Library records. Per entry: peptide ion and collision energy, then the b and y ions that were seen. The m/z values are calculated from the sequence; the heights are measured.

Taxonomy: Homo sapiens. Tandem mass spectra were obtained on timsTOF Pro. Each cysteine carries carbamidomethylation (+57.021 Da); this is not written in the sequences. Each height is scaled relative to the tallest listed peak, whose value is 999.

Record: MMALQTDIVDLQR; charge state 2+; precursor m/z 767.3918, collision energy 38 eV
334.125 999 b3
416.262 235 y3
447.209 335 b4
531.289 55 y4
575.268 559 b5
630.357 584 y5
676.316 440 b6
743.441 335 y6
791.343 345 b7
858.468 170 y7
904.427 190 b8
959.516 180 y8
1087.574 270 y9
1271.695 275 y11

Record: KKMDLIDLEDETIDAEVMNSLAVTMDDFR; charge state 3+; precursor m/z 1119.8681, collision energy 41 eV
552.241 988 y4
729.433 550 b6
784.329 640 y6
954.435 606 y8
1014.474 864 y18 2+
1045.505 876 b18 2+
1067.519 808 y9
1202.585 999 b21 2+
1268.594 359 y11

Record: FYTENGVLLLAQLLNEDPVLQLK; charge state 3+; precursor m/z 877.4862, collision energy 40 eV
311.139 999 b2
697.461 281 y6
924.446 174 b8
1150.614 247 b10
1168.657 539 y10

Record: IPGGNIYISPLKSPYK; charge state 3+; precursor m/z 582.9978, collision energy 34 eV
310.176 615 y2
407.229 861 y3
416.750 753 y7 2+
439.230 999 b5
494.261 420 y4
552.314 485 b6
622.356 724 y5
715.377 594 b7
735.440 369 y6
740.414 818 y13 2+
817.451 775 y15 2+
828.461 282 b8
832.493 442 y7
919.525 717 y8
1032.609 500 y9
1195.672 246 y10

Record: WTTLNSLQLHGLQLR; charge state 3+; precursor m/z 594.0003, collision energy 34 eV
362.217 974 y6 2+
416.262 587 y3
482.788 930 y8 2+
539.330 718 y9 2+
582.846 768 y10 2+
586.367 824 y5
639.867 756 y11 2+
696.410 450 y12 2+
723.426 999 y6
746.933 524 y13 2+
797.457 381 y14 2+
803.441 668 b14 2+
836.510 343 y7
964.569 506 y8
1077.653 293 y9
1164.685 337 y10
1278.728 262 y11